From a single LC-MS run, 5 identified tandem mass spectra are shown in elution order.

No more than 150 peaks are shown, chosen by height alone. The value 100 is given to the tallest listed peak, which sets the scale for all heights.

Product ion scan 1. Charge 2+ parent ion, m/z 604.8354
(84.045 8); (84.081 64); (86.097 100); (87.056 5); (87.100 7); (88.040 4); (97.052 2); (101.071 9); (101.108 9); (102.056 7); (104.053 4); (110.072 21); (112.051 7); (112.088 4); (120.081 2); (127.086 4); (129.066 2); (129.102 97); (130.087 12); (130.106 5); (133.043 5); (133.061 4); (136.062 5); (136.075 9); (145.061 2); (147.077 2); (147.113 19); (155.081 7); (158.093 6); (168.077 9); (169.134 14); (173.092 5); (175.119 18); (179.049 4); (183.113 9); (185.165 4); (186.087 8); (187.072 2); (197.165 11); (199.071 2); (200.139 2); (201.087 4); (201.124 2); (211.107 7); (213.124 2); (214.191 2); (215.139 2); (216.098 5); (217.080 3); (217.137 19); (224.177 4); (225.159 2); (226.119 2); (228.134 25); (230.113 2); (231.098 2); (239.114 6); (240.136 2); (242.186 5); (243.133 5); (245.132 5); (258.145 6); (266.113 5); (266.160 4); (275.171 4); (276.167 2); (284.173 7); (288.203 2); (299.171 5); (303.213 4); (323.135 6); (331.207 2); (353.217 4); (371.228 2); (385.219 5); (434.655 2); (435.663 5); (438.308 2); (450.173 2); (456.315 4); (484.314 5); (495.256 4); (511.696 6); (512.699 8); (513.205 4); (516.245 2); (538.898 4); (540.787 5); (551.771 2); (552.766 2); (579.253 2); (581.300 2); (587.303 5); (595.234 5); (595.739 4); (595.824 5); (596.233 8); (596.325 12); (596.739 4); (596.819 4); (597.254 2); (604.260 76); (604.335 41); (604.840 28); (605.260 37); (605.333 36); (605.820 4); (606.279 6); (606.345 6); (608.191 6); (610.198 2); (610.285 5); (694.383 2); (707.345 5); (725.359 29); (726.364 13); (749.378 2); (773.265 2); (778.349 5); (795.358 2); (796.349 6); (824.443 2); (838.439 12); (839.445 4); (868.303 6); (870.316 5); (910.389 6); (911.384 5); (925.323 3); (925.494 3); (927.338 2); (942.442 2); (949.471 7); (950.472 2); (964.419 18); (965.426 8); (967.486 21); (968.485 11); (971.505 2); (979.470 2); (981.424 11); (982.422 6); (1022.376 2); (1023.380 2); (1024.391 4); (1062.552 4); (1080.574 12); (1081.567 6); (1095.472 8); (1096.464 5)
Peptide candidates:
  KIELPNETHK: 0.99
Ion assignments: 147.113 (y1); 284.173 (y2); 385.219 (y3); 725.359 (y6); 838.439 (y7); 967.486 (y8); 1080.574 (y9); 540.787 (y9(2+)); 242.186 (b2); 371.228 (b3); 484.314 (b4); 824.443 (b7); 925.494 (b8); 1062.552 (b9); 129.102 (y1-18); 130.087 (y1-17); 266.160 (y2-18); 610.285 (y5-18); 707.345 (y6-18); 949.471 (y8-18); 224.177 (b2-18); 225.159 (b2-17); 353.217 (b3-18); 101.108 (a1); 214.191 (a2); 456.315 (a4); 595.824 (p-18(2+)); 596.325 (p-17(2+)); 579.253 (PNETH internal); 84.045 (imm E-18); 84.081 (imm K-17); 86.097 (imm L/I); 87.056 (imm N); 102.056 (imm E); 110.072 (imm H); 87.100 (imm L/I iso1); 130.106 (y1-18 iso1); 726.364 (y6 iso1); 839.445 (y7 iso1); 950.472 (y8-18 iso1); 968.485 (y8 iso1)

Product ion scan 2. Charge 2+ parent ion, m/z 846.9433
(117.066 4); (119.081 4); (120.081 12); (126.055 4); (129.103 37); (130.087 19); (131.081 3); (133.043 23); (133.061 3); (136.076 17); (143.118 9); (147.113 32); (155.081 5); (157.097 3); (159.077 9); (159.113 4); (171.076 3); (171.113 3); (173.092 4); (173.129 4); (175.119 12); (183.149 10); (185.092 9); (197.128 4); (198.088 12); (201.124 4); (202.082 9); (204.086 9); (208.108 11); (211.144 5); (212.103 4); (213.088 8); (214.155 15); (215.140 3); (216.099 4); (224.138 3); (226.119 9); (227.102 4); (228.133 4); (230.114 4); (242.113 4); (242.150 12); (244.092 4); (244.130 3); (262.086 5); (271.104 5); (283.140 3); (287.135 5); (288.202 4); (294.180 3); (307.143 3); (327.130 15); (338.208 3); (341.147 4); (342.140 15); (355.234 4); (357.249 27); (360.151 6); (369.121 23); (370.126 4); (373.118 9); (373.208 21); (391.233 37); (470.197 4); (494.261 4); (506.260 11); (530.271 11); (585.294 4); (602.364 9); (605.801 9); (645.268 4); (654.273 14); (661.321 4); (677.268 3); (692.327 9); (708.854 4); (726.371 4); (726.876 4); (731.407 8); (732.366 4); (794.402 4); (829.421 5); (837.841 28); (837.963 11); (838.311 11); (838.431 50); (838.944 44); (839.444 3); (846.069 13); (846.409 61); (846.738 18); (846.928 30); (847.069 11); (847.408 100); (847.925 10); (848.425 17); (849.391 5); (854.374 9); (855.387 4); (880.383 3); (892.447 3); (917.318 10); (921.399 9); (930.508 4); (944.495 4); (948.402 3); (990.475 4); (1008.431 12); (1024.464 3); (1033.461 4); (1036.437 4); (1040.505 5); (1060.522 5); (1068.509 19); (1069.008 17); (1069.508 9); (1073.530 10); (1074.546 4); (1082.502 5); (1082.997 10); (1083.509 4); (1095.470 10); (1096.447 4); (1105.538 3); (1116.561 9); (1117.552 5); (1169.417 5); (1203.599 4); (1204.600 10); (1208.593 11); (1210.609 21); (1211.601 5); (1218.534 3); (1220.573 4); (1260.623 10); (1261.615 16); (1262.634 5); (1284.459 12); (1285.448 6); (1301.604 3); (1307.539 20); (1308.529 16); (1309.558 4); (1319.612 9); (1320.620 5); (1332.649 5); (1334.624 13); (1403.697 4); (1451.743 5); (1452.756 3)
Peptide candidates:
  QIIQHEEELSEPIK: 0.99
Ion assignments: 147.113 (y1); 357.249 (y3); 944.495 (y8); 1073.530 (y9); 605.801 (y10(2+)); 1451.743 (y12); 726.371 (y12(2+)); 242.150 (b2); 355.234 (b3); 129.103 (y1-18); 130.087 (y1-17); 661.321 (y11-17(2+)); 224.138 (b2-18); 338.208 (b3-17); 732.366 (b6-17); 1319.612 (b11-17); 214.155 (a2); 838.431 (p-17(2+)); 726.876 (y12(2+) iso1); 1320.620 (b11-17 iso1); 1452.756 (y12 iso1)

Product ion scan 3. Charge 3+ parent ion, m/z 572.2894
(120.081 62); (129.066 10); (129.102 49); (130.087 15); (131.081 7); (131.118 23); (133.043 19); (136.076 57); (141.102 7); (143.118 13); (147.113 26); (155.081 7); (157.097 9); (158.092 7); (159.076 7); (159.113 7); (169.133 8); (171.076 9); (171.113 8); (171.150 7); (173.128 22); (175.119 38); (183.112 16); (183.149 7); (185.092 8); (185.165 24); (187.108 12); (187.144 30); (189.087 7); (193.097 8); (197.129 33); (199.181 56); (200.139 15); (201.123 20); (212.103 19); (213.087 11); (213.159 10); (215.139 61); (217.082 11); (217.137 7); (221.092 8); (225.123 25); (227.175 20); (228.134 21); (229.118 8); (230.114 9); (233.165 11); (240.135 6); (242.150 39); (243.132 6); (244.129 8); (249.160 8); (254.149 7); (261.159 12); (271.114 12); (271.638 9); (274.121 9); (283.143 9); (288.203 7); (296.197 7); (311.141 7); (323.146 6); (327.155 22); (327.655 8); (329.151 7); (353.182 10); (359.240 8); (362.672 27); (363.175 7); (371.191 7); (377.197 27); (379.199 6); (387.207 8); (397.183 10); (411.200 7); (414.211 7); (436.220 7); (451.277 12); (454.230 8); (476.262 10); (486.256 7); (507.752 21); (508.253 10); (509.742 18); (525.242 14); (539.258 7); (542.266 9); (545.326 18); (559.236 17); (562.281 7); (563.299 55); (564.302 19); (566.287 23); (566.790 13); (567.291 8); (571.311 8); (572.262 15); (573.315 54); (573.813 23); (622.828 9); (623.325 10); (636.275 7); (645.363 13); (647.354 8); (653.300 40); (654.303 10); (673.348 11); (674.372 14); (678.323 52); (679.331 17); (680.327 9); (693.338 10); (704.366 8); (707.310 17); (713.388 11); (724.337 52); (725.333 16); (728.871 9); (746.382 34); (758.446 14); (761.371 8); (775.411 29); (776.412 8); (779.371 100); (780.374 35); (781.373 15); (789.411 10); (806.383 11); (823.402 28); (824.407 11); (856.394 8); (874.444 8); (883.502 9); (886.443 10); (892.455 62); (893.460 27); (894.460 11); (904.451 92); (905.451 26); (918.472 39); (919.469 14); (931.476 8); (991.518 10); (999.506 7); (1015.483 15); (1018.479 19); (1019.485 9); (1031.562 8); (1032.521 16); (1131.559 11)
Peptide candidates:
  NPNAQQAVITDSVMAR: 0.99
Ion assignments: 175.119 (y1); 377.197 (y3); 476.262 (y4); 563.299 (y5); 678.323 (y6); 779.371 (y7); 892.455 (y8); 991.518 (y9); 212.103 (b2); 397.183 (b4); 525.242 (b5); 653.300 (b6); 724.337 (b7); 823.402 (b8); 158.092 (y1-17); 874.444 (y8-18); 636.275 (b6-17); 707.310 (b7-17); 806.383 (b8-17); 918.472 (b9-18); 566.287 (p-18(3+)); 283.143 (PNA internal); 411.200 (PNAQ internal); 539.258 (PNAQQ internal); 564.302 (y5 iso1); 654.303 (b6 iso1); 679.331 (y6 iso1); 780.374 (y7 iso1); 781.373 (y7 iso2); 824.407 (b8 iso1); 893.460 (y8 iso1); 894.460 (y8 iso2); 919.469 (b9-18 iso1)

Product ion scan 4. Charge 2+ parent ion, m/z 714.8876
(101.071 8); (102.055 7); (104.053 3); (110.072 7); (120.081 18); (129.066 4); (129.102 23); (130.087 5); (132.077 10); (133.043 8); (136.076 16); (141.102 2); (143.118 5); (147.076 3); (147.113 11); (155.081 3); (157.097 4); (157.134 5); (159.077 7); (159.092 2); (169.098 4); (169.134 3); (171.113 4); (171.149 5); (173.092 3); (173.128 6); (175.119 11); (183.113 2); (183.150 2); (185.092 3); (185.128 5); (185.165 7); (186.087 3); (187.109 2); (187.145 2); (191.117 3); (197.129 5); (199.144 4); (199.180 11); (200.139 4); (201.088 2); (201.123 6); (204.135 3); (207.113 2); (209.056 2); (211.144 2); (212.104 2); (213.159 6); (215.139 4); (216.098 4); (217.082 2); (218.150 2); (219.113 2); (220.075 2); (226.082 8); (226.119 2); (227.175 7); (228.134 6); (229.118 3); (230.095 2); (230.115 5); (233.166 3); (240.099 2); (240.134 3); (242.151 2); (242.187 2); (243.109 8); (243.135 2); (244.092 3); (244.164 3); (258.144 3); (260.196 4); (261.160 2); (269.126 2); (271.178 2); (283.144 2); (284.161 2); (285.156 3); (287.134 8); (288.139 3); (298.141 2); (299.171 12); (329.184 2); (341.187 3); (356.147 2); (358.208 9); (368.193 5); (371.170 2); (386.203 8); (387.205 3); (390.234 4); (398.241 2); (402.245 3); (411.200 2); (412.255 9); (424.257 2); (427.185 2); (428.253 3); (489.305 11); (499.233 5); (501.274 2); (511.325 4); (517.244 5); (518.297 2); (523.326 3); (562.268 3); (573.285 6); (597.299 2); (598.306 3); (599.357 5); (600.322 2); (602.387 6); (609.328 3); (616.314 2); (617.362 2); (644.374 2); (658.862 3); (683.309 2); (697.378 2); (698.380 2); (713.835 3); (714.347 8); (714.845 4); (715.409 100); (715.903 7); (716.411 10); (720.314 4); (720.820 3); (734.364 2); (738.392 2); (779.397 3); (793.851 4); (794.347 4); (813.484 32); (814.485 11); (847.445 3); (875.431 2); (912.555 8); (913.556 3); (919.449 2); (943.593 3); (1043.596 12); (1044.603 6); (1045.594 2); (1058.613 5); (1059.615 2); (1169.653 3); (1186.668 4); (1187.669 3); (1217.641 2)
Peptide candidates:
  NQQDEVLITQLK: 0.90
Ion assignments: 147.113 (y1); 260.196 (y2); 489.305 (y4); 602.387 (y5); 943.593 (y8); 1058.613 (y9); 1186.668 (y10); 243.109 (b2); 371.170 (b3); 129.102 (y1-18); 130.087 (y1-17); 242.187 (y2-18); 1169.653 (y10-17); 226.082 (b2-17); 101.071 (imm Q); 102.055 (imm E); 1059.615 (y9 iso1); 1187.669 (y10 iso1)

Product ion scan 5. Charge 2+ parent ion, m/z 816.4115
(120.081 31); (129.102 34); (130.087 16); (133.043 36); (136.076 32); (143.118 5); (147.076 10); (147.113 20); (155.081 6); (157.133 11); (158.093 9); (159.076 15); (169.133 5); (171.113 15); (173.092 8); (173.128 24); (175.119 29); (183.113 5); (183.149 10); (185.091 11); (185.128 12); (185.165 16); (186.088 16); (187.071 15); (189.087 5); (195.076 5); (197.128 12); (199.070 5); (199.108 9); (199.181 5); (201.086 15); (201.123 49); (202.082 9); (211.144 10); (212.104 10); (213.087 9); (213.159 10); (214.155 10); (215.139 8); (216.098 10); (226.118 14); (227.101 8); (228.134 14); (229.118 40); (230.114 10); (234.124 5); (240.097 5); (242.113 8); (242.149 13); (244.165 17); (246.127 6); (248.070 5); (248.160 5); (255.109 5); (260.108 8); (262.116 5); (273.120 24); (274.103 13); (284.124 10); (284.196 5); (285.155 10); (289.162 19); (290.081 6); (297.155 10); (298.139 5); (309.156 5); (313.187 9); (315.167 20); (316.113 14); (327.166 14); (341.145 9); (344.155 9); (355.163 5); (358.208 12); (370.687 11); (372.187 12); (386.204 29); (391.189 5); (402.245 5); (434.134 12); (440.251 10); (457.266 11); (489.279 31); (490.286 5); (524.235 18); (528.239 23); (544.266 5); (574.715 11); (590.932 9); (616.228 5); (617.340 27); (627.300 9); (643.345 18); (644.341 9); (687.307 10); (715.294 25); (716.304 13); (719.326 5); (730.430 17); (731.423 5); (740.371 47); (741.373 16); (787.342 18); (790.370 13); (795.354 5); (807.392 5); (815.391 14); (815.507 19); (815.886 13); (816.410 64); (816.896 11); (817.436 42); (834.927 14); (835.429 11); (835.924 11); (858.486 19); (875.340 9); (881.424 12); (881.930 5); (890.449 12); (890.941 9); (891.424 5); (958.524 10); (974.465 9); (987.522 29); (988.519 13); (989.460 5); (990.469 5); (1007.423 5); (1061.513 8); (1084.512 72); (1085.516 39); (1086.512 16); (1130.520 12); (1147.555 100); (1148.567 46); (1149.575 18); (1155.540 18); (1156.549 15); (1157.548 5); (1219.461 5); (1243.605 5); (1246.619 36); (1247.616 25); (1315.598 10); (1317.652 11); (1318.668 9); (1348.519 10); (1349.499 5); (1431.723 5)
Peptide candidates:
  LSNAVC(cam)EQLQSLNR: 0.99
Ion assignments: 175.119 (y1); 289.162 (y2); 402.245 (y3); 489.279 (y4); 617.340 (y5); 730.430 (y6); 858.486 (y7); 987.522 (y8); 1147.555 (y9); 1246.619 (y10); 1317.652 (y11); 201.123 (b2); 315.167 (b3); 386.204 (b4); 158.093 (y1-17); 1130.520 (y9-17); 183.113 (b2-18); 297.155 (b3-18); 298.139 (b3-17); 627.300 (b6-18); 173.128 (a2); 358.208 (a4); 816.410 (p(2+)); 255.109 (SNA-18 internal); 273.120 (SNA internal); 285.155 (NAV internal); 372.187 (SNAV internal); 133.043 (imm C(cam)); 490.286 (y4 iso1); 988.519 (y8 iso1); 1148.567 (y9 iso1); 1149.575 (y9 iso2); 1247.616 (y10 iso1)

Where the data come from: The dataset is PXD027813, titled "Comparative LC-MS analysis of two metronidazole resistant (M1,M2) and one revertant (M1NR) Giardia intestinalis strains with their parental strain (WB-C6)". The sample was sourced from Giardia lamblia ATCC 50803. Sample details: material: trophozoite cells; medium: TYI-S-33; strain: WB-C6; genotype: parental, metronidazole sensitive. The protein sample was treated with trypsin for digestion. Peptides were fragmented with HCD and the spectra were recorded on Q Exactive Plus.